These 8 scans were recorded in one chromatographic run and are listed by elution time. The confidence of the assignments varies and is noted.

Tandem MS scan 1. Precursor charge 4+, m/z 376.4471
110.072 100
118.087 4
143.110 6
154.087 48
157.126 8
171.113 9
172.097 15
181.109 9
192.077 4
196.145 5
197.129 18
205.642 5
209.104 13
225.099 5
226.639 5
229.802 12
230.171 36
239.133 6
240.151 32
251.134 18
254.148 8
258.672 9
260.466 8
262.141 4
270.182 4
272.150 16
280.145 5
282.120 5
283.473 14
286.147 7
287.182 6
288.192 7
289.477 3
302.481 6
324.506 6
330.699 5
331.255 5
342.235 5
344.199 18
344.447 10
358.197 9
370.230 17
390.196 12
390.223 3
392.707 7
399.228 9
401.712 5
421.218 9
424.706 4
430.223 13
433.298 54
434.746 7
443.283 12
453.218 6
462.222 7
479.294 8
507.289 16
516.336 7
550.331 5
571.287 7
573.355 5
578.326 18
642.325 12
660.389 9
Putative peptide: (tmt)-M(ox)GHAHSGM(ox)GK(tmt)
Certainty: 0.99
Peaks accounted for: 433.298 = y2; 571.287 = b3; 286.147 = b3^2+; 642.325 = b4; 390.196 = b5^2+; 260.466 = b5^3+; 289.477 = b6^3+; 462.222 = b7^2+; 516.336 = y3-CH4SO; 573.355 = y4-CH4SO; 660.389 = y5-CH4SO; 370.230 = b2-CH4SO; 507.289 = b3-CH4SO; 578.326 = b4-CH4SO; 424.706 = b6-H2O^2+; 453.218 = b7-H2O^2+; 282.120 = internal-HSG; 110.072 = imm. H; 230.171 = cleaved tag

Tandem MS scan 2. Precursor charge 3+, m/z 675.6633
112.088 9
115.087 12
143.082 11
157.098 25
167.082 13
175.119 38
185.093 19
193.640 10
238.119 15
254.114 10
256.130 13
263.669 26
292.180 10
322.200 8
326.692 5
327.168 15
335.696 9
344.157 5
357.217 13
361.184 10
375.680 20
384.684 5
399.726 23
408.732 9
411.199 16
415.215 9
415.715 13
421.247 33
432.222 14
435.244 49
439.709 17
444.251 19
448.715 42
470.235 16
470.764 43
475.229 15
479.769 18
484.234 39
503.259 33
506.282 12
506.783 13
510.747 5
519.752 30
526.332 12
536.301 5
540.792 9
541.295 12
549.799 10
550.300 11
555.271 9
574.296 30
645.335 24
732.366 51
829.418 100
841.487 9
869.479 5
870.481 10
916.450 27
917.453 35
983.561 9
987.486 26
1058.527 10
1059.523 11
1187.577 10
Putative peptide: (tmt)-RAS(ph)GSAGAAASPSAAAAGER
Certainty: 0.98
Peaks accounted for: 175.119 = y1; 361.184 = y3; 432.222 = y4; 503.259 = y5; 574.296 = y6; 645.335 = y7; 732.366 = y8; 829.418 = y9; 415.215 = y9^2+; 916.450 = y10; 987.486 = y11; 1058.527 = y12; 193.640 = b1^2+; 384.684 = b5^2+; 448.715 = b7^2+; 484.234 = b8^2+; 519.752 = b9^2+; 555.271 = b10^2+; 344.157 = y3-NH3; 526.332 = b3-H3PO4; 263.669 = b3-H3PO4^2+; 292.180 = b4-H3PO4^2+; 335.696 = b5-H3PO4^2+; 375.680 = b5-H2O^2+; 411.199 = b6-H2O^2+; 399.726 = b7-H3PO4^2+; 439.709 = b7-H2O^2+; 869.479 = b8-H3PO4; 435.244 = b8-H3PO4^2+; 475.229 = b8-H2O^2+; 470.764 = b9-H3PO4^2+; 510.747 = b9-H2O^2+; 506.282 = b10-H3PO4^2+; 549.799 = b11-H3PO4^2+; 115.087 = internal-AA-CO; 143.082 = internal-AA; 157.098 = internal-SP-CO; 167.082 = internal-SP-H2O; 185.093 = internal-SP; 238.119 = internal-ASP-H2O; 256.130 = internal-ASP; 327.168 = internal-AASP; 112.088 = imm. R-NH3; 506.783 = b10-H3PO4^2+ M+1; 550.300 = b11-H3PO4^2+ M+1; 1059.523 = y12 M+1

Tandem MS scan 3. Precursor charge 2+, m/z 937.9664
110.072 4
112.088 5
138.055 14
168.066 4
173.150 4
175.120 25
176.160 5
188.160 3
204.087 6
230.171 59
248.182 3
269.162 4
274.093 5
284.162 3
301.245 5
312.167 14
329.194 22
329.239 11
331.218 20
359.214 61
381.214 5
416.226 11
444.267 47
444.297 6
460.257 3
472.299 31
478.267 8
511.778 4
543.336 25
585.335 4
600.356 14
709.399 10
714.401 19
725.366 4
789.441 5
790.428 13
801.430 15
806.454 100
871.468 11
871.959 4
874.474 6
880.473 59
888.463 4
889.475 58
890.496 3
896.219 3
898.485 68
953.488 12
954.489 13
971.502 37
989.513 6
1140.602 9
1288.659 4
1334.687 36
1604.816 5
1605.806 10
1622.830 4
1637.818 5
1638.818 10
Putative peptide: (tmt)-ELAGNSST(ph)PPPVSPGR
Certainty: 0.95
Peaks accounted for: 175.120 = y1; 329.194 = y3; 416.226 = y4; 709.399 = y7; 806.454 = y8; 359.214 = b1; 472.299 = b2; 543.336 = b3; 600.356 = b4; 714.401 = b5; 801.430 = b6; 888.463 = b7; 312.167 = y3-NH3; 971.502 = b8-H3PO4; 331.218 = a1; 284.162 = internal-PVS; 381.214 = internal-PPVS; 478.267 = internal-PPPVS; 112.088 = imm. R-NH3; 230.171 = cleaved tag

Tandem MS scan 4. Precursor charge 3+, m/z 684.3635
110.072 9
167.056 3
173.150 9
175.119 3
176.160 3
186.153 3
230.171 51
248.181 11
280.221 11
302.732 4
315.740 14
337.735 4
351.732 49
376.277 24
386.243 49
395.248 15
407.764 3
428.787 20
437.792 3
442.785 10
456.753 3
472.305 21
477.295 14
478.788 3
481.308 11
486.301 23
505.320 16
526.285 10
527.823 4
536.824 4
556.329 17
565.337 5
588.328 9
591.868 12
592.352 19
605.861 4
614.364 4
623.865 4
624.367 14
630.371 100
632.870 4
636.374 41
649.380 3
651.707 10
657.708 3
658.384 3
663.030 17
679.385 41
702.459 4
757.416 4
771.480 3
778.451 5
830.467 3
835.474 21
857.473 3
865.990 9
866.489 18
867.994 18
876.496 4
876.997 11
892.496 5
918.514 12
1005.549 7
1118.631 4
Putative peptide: (tmt)-K(tmt)DS(ph)LSM(ox)GVSSEK(tmt)
Certainty: 0.95
Close rivals: (tmt)-K(tmt)DSLS(ph)M(ox)GVSSEK(tmt) (confidence 0.05)
Peaks accounted for under the best match: 376.277 = y1; 505.320 = y2; 592.352 = y3; 679.385 = y4; 778.451 = y5; 835.474 = y6; 702.459 = b2; 351.732 = b2^2+; 918.514 = y7-CH4SO; 1005.549 = y8-CH4SO; 771.480 = b3-H3PO4; 386.243 = b3-H3PO4^2+; 442.785 = b4-H3PO4^2+; 486.301 = b5-H3PO4^2+; 526.285 = b5-H2O^2+; 1118.631 = b6-H3PO4; 588.328 = b7-H3PO4^2+; 651.707 = parent-H3PO4^3+; 663.030 = parent-CH4SO^3+; 230.171 = cleaved tag

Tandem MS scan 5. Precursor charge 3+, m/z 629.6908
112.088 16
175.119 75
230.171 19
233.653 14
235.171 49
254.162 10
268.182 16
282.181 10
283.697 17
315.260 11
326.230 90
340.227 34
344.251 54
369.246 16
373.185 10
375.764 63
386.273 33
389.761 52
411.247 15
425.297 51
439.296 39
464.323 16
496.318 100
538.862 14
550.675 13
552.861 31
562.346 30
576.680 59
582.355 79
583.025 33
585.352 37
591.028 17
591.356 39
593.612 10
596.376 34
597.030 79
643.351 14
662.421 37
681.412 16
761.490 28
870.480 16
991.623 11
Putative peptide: (tmt)-RPPVVVNLSTS(ph)PRR
Certainty: 0.85
Close rivals: (tmt)-RPPVVVNLST(ph)SPRR (confidence 0.10); (tmt)-RPPVVVNLS(ph)TSPRR (confidence 0.05)
Peaks accounted for under the best match: 175.119 = y1; 386.273 = b1; 340.227 = b4^2+; 389.761 = b5^2+; 439.296 = b6^2+; 991.623 = b7; 496.318 = b7^2+; 552.861 = b8^2+; 596.376 = b9^2+; 411.247 = y3-NH3; 233.653 = b2-NH3^2+; 282.181 = b3-NH3^2+; 662.421 = b4-NH3; 761.490 = b5-NH3; 681.412 = b11-H3PO4^2+; 597.030 = parent-H3PO4^3+; 254.162 = internal-PR; 112.088 = imm. R-NH3; 230.171 = cleaved tag

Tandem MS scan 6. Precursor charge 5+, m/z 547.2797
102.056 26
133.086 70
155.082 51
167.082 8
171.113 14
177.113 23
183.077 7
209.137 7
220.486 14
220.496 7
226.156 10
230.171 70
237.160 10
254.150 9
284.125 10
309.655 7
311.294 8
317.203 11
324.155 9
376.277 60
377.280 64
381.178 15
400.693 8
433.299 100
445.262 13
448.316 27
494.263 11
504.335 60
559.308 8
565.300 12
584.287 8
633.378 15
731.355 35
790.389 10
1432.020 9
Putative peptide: (tmt)-SQGGGDS(ph)VSPTPPEGLAPGVEAGK(tmt)
Certainty: 0.50
Close rivals: (tmt)-SQGGGDSVS(ph)PTPPEGLAPGVEAGK(tmt) (confidence 0.30); (tmt)-SQGGGDSVSPT(ph)PPEGLAPGVEAGK(tmt) (confidence 0.10)
Peaks accounted for under the best match: 376.277 = y1; 433.299 = y2; 504.335 = y3; 633.378 = y4; 317.203 = b1; 445.262 = b2; 559.308 = b4; 731.355 = b6; 254.150 = internal-PGV; 284.125 = internal-PEG; 324.155 = internal-PPE; 381.178 = internal-PPEG; 494.263 = internal-PPEGL; 565.300 = internal-PPEGLA; 102.056 = imm. E; 230.171 = cleaved tag

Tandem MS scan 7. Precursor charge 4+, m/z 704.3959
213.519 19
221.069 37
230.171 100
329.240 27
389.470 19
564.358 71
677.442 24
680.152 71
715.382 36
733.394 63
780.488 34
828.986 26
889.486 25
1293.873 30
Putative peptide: (tmt)-VESTSVGSIS(ph)PGGAK(tmt)LEISTK(tmt)
Certainty: 0.70
Close rivals: (tmt)-VESTSVGS(ph)ISPGGAK(tmt)LEISTK(tmt) (confidence 0.20)
Peaks accounted for under the best match: 564.358 = y3; 677.442 = y4; 329.240 = b1; 733.394 = b5; 889.486 = b7; 715.382 = b5-H2O; 230.171 = cleaved tag

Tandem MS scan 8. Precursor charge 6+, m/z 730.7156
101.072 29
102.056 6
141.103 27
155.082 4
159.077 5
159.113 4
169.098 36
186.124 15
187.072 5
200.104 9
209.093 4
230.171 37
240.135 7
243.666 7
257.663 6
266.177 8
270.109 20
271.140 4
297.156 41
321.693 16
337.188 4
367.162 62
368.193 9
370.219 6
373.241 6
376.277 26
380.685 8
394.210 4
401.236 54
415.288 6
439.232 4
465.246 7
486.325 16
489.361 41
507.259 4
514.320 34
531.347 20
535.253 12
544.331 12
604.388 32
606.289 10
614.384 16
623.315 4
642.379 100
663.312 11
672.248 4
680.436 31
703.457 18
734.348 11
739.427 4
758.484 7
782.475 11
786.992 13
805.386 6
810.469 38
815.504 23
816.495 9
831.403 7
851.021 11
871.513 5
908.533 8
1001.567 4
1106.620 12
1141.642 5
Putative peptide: (tmt)-GNLQPAPAQPPGDPAAQAS(ph)VSNGEDAGGGVGK(tmt)ELVDLK(tmt)
Certainty: 0.50
Close rivals: (tmt)-GNLQPAPAQPPGDPAAQASVS(ph)NGEDAGGGVGK(tmt)ELVDLK(tmt) (confidence 0.40)
Peaks accounted for under the best match: 376.277 = y1; 489.361 = y2; 604.388 = y3; 703.457 = y4; 680.436 = y8^2+; 758.484 = y10^2+; 786.992 = y11^2+; 815.504 = y12^2+; 851.021 = y13^2+; 908.533 = y14^2+; 1001.567 = y16^2+; 401.236 = b2; 514.320 = b3; 642.379 = b4; 739.427 = b5; 810.469 = b6; 1106.620 = b9; 373.241 = a2; 486.325 = a3; 614.384 = a4; 782.475 = a6; 141.103 = internal-PA-CO; 155.082 = internal-PG; 159.077 = internal-GE-CO; 169.098 = internal-PA; 187.072 = internal-GE; 200.104 = internal-AQ; 240.135 = internal-APA; 270.109 = internal-PGD; 271.140 = internal-AAQ; 297.156 = internal-QPA; 337.188 = internal-PAPA; 367.162 = internal-PPGD; 368.193 = internal-APAQ; 394.210 = internal-QPAP; 415.288 = internal-GK(tmt); 439.232 = internal-PAAQA; 465.246 = internal-PAPAQ; 535.253 = internal-PPGDPA; 544.331 = internal-GK(tmt)E; 101.072 = imm. Q; 102.056 = imm. E; 230.171 = cleaved tag

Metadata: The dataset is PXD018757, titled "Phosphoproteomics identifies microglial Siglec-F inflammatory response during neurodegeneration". Source species: Mus musculus. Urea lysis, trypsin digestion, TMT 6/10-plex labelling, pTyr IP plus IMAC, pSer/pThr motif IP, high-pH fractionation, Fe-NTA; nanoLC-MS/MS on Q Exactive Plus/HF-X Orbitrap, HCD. Conditions of this sample: method: TMT labelled, phosphopeptide enrichment, LC-MS/MS. Peptides were produced with trypsin as the protease. Peptide fragmentation: HCD.